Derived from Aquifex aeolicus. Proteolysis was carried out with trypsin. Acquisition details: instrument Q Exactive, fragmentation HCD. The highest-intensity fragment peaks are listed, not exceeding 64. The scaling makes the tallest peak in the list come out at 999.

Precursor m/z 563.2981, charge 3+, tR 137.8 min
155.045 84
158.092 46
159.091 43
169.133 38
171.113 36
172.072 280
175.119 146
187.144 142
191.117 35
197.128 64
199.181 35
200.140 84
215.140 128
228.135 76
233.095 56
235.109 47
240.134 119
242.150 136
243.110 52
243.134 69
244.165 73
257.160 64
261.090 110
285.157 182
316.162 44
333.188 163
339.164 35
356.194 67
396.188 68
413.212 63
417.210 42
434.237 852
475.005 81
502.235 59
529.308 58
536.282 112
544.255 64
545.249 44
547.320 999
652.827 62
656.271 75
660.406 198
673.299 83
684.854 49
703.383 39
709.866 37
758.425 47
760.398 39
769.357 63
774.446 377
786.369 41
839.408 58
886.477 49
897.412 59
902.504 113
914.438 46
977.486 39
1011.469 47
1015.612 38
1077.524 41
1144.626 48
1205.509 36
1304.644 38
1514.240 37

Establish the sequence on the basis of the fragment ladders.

In neutral form, the 3+ precursor at m/z 563.2981 has a mass of 1686.872 Da.

y ions, from the C-terminus, starting at water plus a proton (19.018):
y1 175.119: +156.101 = R
y3 333.188: +158.069 = tentatively A + S, or G + T, order unknown
y4 434.237: +101.049 = T
y5 547.320: +113.083 = L/I
y6 660.406: +113.086 = L/I
y7 774.446: +114.040 = N
y8 902.504: +128.058 = Q
y10 1144.626: +242.122 = tentatively E + L/I, or K + N, order unknown
From the final y ion to the whole peptide (MH+): 543.25 = an unresolved gap

b series, N-terminal end first, starting from the mass of a proton (1.007):
b2 172.072: +171.065 = tentatively G + N, order unknown
b3 285.157: +113.085 = L/I
b4 413.212: +128.055 = Q
b5 544.255: +131.043 = M
b6 673.299: +129.044 = E
b8 914.438: +241.139 = tentatively L/I + Q, order unknown

b 673.299 plus y 902.504 differs from the neutral mass plus two protons by 113.08 = L/I

These singly charged ions give only part of the sequence: (171.065 Da)LQMELQNLLT(158.069 Da)R. Any L could be I.

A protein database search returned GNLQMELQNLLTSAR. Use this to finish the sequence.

171.065 Da is GN, whose residues add up to 171.064.
158.069 Da is SA, whose residues add up to 158.069.
The whole peptide comes to 1686.872 Da, against 1686.872 measured.

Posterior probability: 0.99
Fragment matches: b2-NH3 = 155.045, y1-NH3 = 158.092, b2 = 172.072, y1 = 175.119, internal LT-CO = 187.144, internal LT-H2O = 197.128, internal NL-CO = 200.140, internal LT = 215.140, internal NL = 228.135, internal ME-CO = 233.095, internal LQ = 242.150, internal QN = 243.110, internal EL = 243.134, a3 = 257.160, internal ME = 261.090, b3 = 285.157, y3-NH3 = 316.162, y3 = 333.188, internal NLQ = 356.194, b4-NH3 = 396.188, b4 = 413.212, y4-NH3 = 417.210, y4 = 434.237, internal LQME = 502.235, y5-H2O = 529.308, b5 = 544.255, y5 = 547.320, b6-NH3 = 656.271, y6 = 660.406, b6 = 673.299, b7-NH3 = 769.357, y7 = 774.446, b8-NH3 = 897.412, y8 = 902.504, b8 = 914.438, b9-NH3 = 1011.469, y10 = 1144.626